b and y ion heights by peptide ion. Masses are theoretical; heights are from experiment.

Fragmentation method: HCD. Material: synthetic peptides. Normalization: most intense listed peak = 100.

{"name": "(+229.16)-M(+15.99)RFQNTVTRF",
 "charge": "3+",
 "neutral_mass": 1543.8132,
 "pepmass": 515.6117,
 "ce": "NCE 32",
 "mz_array": [166.09, 267.16, 322.19, 423.24, 512.27, 522.30, 561.80, 584.81, 612.32, 623.35, 737.39, 865.45, 1012.52],
 "intensity_array": [47, 12, 9, 62, 41, 69, 31, 84, 78, 78, 100, 28, 31],
 "annotation": ["y1", "b2^2", "y2", "y3", "b6^2", "y4", "b7^2", "y9^2", "b8^2", "y5", "y6", "y7", "y8"]}

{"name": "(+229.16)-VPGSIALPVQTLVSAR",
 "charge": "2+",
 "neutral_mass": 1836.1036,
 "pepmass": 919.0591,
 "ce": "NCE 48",
 "mz_array": [175.12, 246.16, 329.24, 333.19, 432.26, 483.31, 545.34, 570.34, 646.39, 683.43, 754.47, 774.45, 867.55, 873.52, 970.57, 1063.67, 1083.65, 1154.69, 1267.77, 1411.83, 1508.88],
 "intensity_array": [48, 10, 100, 12, 8, 6, 8, 20, 6, 15, 24, 3, 10, 2, 16, 1, 3, 4, 2, 1, 9],
 "annotation": ["y1", "y2", "b1", "y3", "y4", "b3", "y5", "b4", "y6", "b5", "b6", "y7", "b7", "y8", "y9", "b9", "y10", "y11", "y12", "y14", "y15"]}

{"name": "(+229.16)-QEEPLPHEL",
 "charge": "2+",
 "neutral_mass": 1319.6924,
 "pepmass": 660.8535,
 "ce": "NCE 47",
 "mz_array": [132.10, 358.23, 398.20, 487.27, 495.26, 616.31, 713.37, 826.45],
 "intensity_array": [2, 42, 13, 57, 3, 100, 30, 23],
 "annotation": ["y1", "b1", "y3", "b2", "y4", "b3", "b4", "b5"]}

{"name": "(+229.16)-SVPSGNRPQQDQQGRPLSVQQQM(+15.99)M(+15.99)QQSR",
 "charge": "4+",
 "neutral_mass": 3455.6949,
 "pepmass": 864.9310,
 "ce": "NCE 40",
 "mz_array": [175.12, 262.15, 317.20, 390.21, 416.27, 464.26, 518.27, 576.82, 600.36, 622.32, 640.85, 657.38, 692.37, 698.36, 721.38, 748.35, 754.40, 762.39, 771.42, 797.09, 826.42, 839.78, 854.93, 1195.13],
 "intensity_array": [43, 14, 84, 14, 95, 39, 16, 7, 16, 27, 14, 14, 5, 100, 9, 7, 14, 18, 20, 14, 27, 11, 11, 7],
 "annotation": ["y1", "y2", "b1", "y3", "b2", "b7^2", "y4", "b9^2", "b4", "b15^3", "b10^2", "b5", "b17^3", "b11^2", "b18^3", "y12^2", "b19^3", "b12^2", "b6", "b20^3", "b13^2", "b21^3", "b14^2", "b20^2"]}

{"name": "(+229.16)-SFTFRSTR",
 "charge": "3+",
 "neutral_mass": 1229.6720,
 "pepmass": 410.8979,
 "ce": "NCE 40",
 "mz_array": [175.12, 260.15, 276.17, 317.20, 333.69, 363.20, 384.21, 434.75, 457.75, 464.27, 478.26, 519.30, 565.32, 712.39, 767.42],
 "intensity_array": [100, 4, 14, 86, 8, 52, 6, 6, 9, 75, 3, 2, 31, 6, 1],
 "annotation": ["y1", "y4^2", "y2", "b1", "y5^2", "y3", "y6^2", "b5^2", "y7^2", "b2", "b6^2", "y4", "b3", "b4", "y6"]}

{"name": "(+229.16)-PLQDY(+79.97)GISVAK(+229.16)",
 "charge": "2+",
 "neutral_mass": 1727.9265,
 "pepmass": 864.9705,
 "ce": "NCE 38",
 "mz_array": [327.22, 376.28, 440.31, 447.31, 546.38, 568.37, 633.41, 683.39, 746.50, 803.52, 926.42, 983.44, 1046.55, 1096.53, 1161.58, 1183.56, 1282.63, 1353.67, 1402.72],
 "intensity_array": [7, 100, 69, 88, 29, 43, 54, 83, 8, 23, 11, 15, 22, 17, 14, 5, 6, 10, 7],
 "annotation": ["b1", "y1", "b2", "y2", "y3", "b3", "y4", "b4", "y5", "y6", "b5", "b6", "y7", "b7", "y8", "b8", "b9", "b10", "y10"]}

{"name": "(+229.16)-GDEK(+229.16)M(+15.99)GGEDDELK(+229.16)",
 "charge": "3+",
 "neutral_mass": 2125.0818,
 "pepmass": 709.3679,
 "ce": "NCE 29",
 "mz_array": [376.28, 402.22, 444.76, 489.36, 531.26, 618.40, 639.82, 697.34, 733.43, 754.85, 798.42, 819.37, 848.46, 862.94, 875.91, 977.50],
 "intensity_array": [15, 37, 9, 20, 15, 46, 20, 100, 48, 49, 17, 14, 14, 37, 12, 18],
 "annotation": ["y1", "b2", "b4^2", "y2", "b3", "y3", "b8^2", "b9^2", "y4", "b10^2", "y10^2", "b11^2", "y5", "y11^2", "b12^2", "y6"]}

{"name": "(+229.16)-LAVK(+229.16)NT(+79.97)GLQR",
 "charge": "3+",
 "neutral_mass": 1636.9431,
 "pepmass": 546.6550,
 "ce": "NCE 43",
 "mz_array": [175.12, 303.18, 343.25, 414.29, 416.26, 435.81, 492.83, 513.36],
 "intensity_array": [100, 12, 39, 45, 6, 37, 40, 20],
 "annotation": ["y1", "y2", "b1", "b2", "y3", "b4^2", "b5^2", "b3"]}

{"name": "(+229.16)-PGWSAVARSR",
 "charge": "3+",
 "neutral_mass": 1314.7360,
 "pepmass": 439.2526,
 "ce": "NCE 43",
 "mz_array": [175.12, 245.15, 262.15, 294.68, 327.22, 330.20, 373.72, 384.24, 418.25, 466.76, 489.29, 495.27, 527.80, 570.32, 571.32, 588.36, 657.36, 659.39, 728.39, 746.43, 827.46, 932.51, 989.53],
 "intensity_array": [100, 1, 17, 4, 2, 4, 6, 40, 3, 5, 6, 7, 2, 19, 28, 4, 21, 6, 12, 8, 1, 2, 4],
 "annotation": ["y1", "y4^2", "y2", "y5^2", "b1", "y6^2", "y7^2", "b2", "y3", "y8^2", "y4", "y9^2", "b8^2", "b3", "b9^2", "y5", "b4", "y6", "b5", "y7", "b6", "y8", "y9"]}

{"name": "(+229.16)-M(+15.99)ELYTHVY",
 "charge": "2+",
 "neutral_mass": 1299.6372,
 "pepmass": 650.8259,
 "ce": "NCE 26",
 "mz_array": [182.08, 281.15, 377.21, 418.21, 506.25, 510.75, 519.26, 560.29, 619.33, 782.40, 883.44, 1020.50],
 "intensity_array": [2, 8, 2, 9, 3, 100, 3, 47, 90, 17, 63, 8],
 "annotation": ["y1", "y2", "b1", "y3", "b2", "b6^2", "y4", "b7^2", "b3", "b4", "b5", "b6"]}